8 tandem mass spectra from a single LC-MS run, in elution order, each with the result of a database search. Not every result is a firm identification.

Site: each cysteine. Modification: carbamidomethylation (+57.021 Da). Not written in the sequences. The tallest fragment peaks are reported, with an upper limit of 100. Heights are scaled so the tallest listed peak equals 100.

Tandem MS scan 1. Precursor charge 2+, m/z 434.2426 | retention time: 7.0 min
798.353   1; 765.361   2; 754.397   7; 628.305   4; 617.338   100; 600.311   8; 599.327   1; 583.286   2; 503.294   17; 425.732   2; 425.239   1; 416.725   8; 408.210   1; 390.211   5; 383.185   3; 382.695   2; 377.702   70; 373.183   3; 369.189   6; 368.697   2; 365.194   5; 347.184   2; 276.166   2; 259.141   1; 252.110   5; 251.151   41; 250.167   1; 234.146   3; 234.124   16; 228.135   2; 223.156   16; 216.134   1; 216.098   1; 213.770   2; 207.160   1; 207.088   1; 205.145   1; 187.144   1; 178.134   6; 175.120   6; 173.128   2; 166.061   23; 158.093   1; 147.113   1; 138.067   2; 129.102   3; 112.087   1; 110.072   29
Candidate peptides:
#1 LHNLNTR (prob. 0.98)
Elemental formula: C36H62N14O11
Error: -1.8 ppm
Peak assignments: 110.072 -> immonium H, 112.087 -> immonium R-NH3, 158.093 -> y1-NH3, 175.120 -> y1, 216.098 -> internal-NT, 223.156 -> a2, 228.135 -> internal-NL, 251.151 -> b2, 252.110 -> internal-HN, 259.141 -> y2-NH3, 276.166 -> y2, 365.194 -> b3, 368.697 -> y6-H2O++, 369.189 -> y6-NH3++, 373.183 -> y3-NH3, 377.702 -> y6++, 390.211 -> y3, 425.239 -> prec-H2O++, 425.732 -> prec-NH3++, 503.294 -> y4, 599.327 -> y5-H2O, 600.311 -> y5-NH3, 617.338 -> y5, 754.397 -> y6

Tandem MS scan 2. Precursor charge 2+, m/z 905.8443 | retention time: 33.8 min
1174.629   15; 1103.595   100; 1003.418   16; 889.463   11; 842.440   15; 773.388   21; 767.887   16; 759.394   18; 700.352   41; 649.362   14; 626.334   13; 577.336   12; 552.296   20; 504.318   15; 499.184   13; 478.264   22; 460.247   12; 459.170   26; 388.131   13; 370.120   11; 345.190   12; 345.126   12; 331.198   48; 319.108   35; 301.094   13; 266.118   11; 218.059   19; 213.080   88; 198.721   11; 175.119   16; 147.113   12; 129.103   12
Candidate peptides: unknown

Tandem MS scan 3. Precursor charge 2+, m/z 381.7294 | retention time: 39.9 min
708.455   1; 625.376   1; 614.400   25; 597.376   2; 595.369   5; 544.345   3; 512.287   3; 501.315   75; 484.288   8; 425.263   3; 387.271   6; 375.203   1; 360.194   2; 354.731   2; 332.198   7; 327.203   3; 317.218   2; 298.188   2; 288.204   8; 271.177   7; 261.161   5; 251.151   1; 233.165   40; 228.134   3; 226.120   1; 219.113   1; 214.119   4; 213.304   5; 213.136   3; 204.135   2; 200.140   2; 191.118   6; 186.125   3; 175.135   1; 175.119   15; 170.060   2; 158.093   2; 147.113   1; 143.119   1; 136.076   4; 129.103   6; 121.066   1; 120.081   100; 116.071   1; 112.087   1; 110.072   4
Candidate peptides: no confident match

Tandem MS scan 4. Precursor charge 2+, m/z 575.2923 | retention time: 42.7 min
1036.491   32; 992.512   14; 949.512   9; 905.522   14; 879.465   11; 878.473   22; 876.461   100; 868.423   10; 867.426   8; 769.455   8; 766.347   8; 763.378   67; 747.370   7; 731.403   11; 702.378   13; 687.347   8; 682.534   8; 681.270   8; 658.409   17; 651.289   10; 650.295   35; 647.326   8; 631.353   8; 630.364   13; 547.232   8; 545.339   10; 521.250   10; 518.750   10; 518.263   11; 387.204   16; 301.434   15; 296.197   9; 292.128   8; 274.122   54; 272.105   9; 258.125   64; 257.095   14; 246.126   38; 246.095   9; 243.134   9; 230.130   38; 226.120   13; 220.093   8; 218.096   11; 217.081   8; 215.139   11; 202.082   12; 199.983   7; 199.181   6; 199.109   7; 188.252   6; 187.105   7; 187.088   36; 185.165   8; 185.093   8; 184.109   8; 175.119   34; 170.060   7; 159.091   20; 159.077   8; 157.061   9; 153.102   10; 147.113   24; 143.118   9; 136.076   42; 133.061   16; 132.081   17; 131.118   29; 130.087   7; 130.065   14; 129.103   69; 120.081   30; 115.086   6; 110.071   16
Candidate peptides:
#1 ICLLECSVR (prob. 0.95)
Elemental formula: C47H84N14O15S2
Error: +1.6 ppm
Peak assignments: 175.119 -> y1, 246.126 -> a2, 274.122 -> b2, 387.204 -> b3, 518.750 -> y8++, 521.250 -> y4, 650.295 -> y5, 763.378 -> y6, 876.461 -> y7, 1036.491 -> y8

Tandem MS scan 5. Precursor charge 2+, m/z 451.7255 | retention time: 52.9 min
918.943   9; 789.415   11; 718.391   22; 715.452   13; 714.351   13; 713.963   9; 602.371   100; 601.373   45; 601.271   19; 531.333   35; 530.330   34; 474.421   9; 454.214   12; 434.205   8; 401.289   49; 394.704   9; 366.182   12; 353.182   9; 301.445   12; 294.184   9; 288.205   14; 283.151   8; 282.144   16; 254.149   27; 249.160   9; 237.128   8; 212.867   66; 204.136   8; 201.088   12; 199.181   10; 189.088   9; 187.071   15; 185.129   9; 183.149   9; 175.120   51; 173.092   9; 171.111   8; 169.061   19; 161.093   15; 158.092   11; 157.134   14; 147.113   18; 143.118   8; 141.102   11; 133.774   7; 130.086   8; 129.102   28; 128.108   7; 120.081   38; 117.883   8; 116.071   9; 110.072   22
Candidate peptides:
#1 TSLFCFK (prob. 0.85)
Elemental formula: C42H63N9O11S
Error: -0.4 ppm
Peak assignments: 120.081 -> immonium F, 129.102 -> y1-H2O, 130.086 -> y1-NH3, 147.113 -> y1, 161.093 -> a2, 189.088 -> b2, 294.184 -> y2, 454.214 -> y3, 601.271 -> y4, 714.351 -> y5

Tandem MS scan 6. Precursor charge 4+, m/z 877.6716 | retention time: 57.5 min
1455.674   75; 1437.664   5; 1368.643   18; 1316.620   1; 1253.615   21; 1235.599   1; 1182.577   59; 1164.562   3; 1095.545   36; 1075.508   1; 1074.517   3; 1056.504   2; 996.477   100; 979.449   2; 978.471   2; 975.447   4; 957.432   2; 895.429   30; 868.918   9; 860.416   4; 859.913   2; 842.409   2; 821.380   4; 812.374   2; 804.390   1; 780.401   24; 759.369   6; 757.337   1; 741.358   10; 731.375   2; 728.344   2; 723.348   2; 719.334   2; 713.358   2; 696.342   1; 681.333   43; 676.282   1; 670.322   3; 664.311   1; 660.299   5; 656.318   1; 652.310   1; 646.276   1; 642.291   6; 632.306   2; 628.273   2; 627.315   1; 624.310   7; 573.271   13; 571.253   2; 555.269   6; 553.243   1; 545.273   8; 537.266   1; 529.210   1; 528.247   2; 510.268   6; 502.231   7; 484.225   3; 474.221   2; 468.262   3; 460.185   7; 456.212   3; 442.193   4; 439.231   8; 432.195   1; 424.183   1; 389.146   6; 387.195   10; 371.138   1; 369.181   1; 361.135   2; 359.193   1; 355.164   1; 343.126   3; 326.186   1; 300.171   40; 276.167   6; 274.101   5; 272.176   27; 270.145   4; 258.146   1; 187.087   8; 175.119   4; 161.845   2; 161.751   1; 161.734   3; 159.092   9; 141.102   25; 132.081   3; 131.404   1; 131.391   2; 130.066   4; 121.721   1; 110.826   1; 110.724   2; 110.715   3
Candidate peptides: not identified
Seems to contain ions of: LWSDASVTDVGNAYTR (2+), giving 175.119 -> y1, 276.167 -> y2, 300.171 -> b2, 439.231 -> y3, 502.231 -> b4, 510.268 -> y4, 573.271 -> b5, 624.310 -> y5, 660.299 -> b6, 681.333 -> y6, 759.369 -> b7, 780.401 -> y7, 860.416 -> b8, 895.429 -> y8, 975.447 -> b9, 996.477 -> y9, 1074.517 -> b10, 1095.545 -> y10, 1182.577 -> y11, 1253.615 -> y12, 1316.620 -> b13, 1368.643 -> y13, 1455.674 -> y14

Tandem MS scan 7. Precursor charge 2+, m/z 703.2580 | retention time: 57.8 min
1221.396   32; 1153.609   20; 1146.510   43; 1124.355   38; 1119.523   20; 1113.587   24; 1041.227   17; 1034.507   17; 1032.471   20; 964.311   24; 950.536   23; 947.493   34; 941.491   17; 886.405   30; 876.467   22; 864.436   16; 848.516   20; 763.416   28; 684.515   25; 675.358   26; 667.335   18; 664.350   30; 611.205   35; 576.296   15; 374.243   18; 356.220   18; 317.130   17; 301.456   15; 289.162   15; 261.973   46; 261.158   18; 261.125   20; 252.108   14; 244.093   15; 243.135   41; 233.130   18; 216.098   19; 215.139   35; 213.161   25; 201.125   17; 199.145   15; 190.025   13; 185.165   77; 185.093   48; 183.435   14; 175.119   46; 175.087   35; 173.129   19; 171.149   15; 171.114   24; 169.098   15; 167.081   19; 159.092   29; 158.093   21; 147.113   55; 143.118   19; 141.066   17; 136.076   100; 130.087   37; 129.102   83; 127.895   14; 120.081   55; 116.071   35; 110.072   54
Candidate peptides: no reliable match

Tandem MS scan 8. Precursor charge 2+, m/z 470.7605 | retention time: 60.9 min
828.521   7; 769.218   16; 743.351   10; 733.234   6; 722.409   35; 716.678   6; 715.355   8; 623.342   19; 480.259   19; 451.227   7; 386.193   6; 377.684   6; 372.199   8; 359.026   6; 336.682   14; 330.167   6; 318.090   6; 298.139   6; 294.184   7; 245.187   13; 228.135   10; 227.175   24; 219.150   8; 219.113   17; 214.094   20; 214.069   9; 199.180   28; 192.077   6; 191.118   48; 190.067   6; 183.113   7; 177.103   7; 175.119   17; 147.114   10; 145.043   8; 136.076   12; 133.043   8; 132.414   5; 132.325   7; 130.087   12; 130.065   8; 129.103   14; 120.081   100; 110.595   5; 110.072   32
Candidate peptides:
#1 AFVSELFK (prob. 0.65)
Peak assignments: 120.081 -> immonium F, 129.103 -> y1-H2O, 130.087 -> y1-NH3, 147.114 -> y1, 191.118 -> a2, 219.113 -> b2, 294.184 -> y2, 330.167 -> internal-SEL, 623.342 -> y5, 722.409 -> y6

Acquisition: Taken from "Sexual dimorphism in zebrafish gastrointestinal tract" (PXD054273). Sampled organism(s): Danio rerio. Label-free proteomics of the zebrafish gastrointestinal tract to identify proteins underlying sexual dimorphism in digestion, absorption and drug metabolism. The sample: material: gastrointestinal tract. enzyme=trypsin. Acquisition: HCD on Q Exactive HF.